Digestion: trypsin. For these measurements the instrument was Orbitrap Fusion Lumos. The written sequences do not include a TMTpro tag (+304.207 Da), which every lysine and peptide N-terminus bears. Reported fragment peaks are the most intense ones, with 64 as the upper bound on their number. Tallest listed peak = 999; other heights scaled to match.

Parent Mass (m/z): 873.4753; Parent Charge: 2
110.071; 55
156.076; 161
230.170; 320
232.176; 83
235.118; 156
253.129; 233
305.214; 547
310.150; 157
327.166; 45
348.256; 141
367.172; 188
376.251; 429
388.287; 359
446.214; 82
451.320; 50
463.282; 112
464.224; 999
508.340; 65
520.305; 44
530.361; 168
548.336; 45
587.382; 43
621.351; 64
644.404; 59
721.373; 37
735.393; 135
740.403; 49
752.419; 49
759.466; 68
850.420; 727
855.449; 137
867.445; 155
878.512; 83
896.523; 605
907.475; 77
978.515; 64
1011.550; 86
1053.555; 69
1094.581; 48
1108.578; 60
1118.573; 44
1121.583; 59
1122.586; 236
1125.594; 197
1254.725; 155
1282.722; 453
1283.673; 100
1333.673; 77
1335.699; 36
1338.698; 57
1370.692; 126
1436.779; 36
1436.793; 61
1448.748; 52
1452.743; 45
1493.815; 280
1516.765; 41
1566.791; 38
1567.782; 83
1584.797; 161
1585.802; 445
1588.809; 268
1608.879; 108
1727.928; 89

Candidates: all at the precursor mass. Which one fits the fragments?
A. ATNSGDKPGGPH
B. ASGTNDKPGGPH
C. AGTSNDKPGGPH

B, i.e. ASGTNDKPGGPH.

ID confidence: secure
Fragment matches: 156.076 y1, 253.129 y2, 310.150 y3, 367.172 y4, 464.224 y5, 896.523 y6, 1011.550 y7, 1125.594 y8, 1283.673 y10, 1370.692 y11, 376.251 b1, 463.282 b2, 520.305 b3, 621.351 b4, 735.393 b5, 850.420 b6, 1282.722 b7, 1436.793 b9, 1493.815 b10, 235.118 y2-H2O, 1108.578 y8-NH3, 348.256 a1, 1254.725 a7, 530.361 internal KP, 548.336 internal DK, 587.382 internal KPG, 644.404 internal KPGG, 110.071 imm. H, 305.214 intact tag